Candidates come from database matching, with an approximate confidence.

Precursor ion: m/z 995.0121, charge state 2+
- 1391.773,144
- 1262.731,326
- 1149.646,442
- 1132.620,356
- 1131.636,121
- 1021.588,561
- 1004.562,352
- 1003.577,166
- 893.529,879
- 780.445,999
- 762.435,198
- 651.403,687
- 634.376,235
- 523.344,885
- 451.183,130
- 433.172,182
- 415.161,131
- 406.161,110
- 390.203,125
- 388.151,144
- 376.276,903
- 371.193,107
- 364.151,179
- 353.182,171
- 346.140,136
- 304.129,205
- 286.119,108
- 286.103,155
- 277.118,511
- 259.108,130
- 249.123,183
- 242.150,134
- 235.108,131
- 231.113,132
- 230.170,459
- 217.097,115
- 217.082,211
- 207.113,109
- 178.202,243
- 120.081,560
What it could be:
1. FSSEFELQQLEQFK[TMT6plex] (99%)
Mods: a TMT 6/10/11-plex tag on K14 | Formula: C89[13C]4H138N19[15N]O28 | Monoisotopic mass: 1988.0094 Da | Precursor mass error: +0.1 ppm | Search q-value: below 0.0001 | Protein: Aminopeptidase N (Anpep, P97449) | Location: 908-921 | Organism: Mus musculus | Observed mass: 1988.010 Da | Order taken from the database: F1-S2, S3-E4
Peak identities:
- 1391.773,144 y9
- 1262.731,326 y8
- 1149.646,442 y7
- 1132.620,356 y7-NH3
- 1131.636,121 y7-H2O
- 1021.588,561 y6
- 1004.562,352 y6-NH3
- 1003.577,166 y6-H2O
- 893.529,879 y5
- 780.445,999 y4
- 762.435,198 y4-H2O
- 651.403,687 y3
- 634.376,235 y3-NH3
- 523.344,885 y2
- 451.183,130 b4
- 433.172,182 b4-H2O
- 415.161,131 ?
- 406.161,110 int. EFE
- 390.203,125 int. FEL
- 388.151,144 int. EFE-H2O
- 376.276,903 y1
- 371.193,107 int. ELQ
- 364.151,179 int. SEF
- 353.182,171 int. ELQ-H2O
- 346.140,136 int. SEF-H2O
- 304.129,205 b3-H2O
- 286.119,108 ?
- 286.103,155 ?
- 277.118,511 int. EF
- 259.108,130 int. EF-H2O
- 249.123,183 int. EF-CO
- 242.150,134 int. LQ
- 235.108,131 b2
- 231.113,132 ?
- 230.170,459 cleaved tag
- 217.097,115 b2-H2O
- 217.082,211 int. SE
- 207.113,109 a2
- 178.202,243 ?
- 120.081,560 Imm-F

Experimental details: The sample is from Mus musculus. Conditions of this sample: run type: fraction series; material: liver; genotype: Hlcs floxed; time: 24 h fasted; tmt mix: eGFP-injected control and iCre-injected Hlcs liver knockout; fraction: 14. Proteins were subjected to digestion with trypsin. Mass spectrometer Orbitrap Fusion Lumos, fragmentation HCD.